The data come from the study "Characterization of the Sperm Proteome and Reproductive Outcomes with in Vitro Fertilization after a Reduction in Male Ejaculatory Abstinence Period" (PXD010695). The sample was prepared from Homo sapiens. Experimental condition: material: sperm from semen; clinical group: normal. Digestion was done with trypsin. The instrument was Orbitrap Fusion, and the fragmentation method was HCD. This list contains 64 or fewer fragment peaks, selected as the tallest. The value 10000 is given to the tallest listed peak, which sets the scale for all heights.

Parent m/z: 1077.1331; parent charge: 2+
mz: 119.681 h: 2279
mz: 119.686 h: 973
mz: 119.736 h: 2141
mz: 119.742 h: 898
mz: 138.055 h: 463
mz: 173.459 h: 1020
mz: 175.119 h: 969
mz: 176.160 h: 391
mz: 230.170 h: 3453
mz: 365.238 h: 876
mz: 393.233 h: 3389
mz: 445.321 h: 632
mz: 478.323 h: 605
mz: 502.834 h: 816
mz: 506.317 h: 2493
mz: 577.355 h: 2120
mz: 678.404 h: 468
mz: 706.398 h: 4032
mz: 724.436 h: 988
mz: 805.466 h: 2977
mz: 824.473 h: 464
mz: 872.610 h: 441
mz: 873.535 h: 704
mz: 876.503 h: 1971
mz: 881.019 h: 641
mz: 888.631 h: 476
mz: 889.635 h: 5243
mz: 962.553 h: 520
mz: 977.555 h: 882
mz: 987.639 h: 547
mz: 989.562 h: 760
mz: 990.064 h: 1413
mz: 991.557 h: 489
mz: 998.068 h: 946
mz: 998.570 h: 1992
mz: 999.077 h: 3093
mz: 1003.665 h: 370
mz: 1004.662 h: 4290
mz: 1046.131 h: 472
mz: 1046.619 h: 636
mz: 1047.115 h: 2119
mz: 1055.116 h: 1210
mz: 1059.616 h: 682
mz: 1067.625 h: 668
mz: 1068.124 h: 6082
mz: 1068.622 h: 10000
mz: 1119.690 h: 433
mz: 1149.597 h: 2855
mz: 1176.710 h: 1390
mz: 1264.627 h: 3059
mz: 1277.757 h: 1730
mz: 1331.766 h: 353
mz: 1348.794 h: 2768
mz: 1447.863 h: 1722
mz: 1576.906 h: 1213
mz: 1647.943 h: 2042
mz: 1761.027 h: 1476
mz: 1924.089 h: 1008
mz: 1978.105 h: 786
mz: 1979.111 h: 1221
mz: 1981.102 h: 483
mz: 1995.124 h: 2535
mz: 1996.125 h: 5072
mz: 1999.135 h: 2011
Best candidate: [TMT6plex]-YLAEVATGDDK[TMT6plex]K[TMT6plex]R
Chance of being right: 99%
PTMs: a TMT 6/10/11-plex tag on the N-terminus, a TMT 6/10/11-plex tag on K11 and a TMT 6/10/11-plex tag on K12
Formula: C87[13C]12H164N21[15N]3O28
Precursor mass error: +2.6 ppm
Matched intensity: 65%
Bond coverage: 11 of 12
From protein: 14-3-3 protein sigma (SFN, P31947)
Taxon: Homo sapiens
Stretches of unproven order: none
Interpreted peaks: 175.119 y(1)+ | 889.635 y(3)+ | 1004.662 y(4)+ | 1119.690 y(5)+ | 1176.710 y(6)+ | 1277.757 y(7)+ | 1348.794 y(8)+ | 1447.863 y(9)+ | 724.436 y(9)++ | 1576.906 y(10)+ | 1647.943 y(11)+ | 824.473 y(11)++ | 1761.027 y(12)+ | 881.019 y(12)++ | 393.233 b(1)+ | 506.317 b(2)+ | 577.355 b(3)+ | 706.398 b(4)+ | 805.466 b(5)+ | 876.503 b(6)+ | 977.555 b(7)+ | 1149.597 b(9)+ | 1264.627 b(10)+ | 872.610 y(3)-NH3+ | 987.639 y(4)-NH3+ | 1331.766 y(8)-NH3+ | 365.238 a(1)+ | 478.323 a(2)+ | 678.404 a(4)+ | 1068.124 precursor-H2O++ | 1068.622 precursor-NH3++ | 230.170 whole tag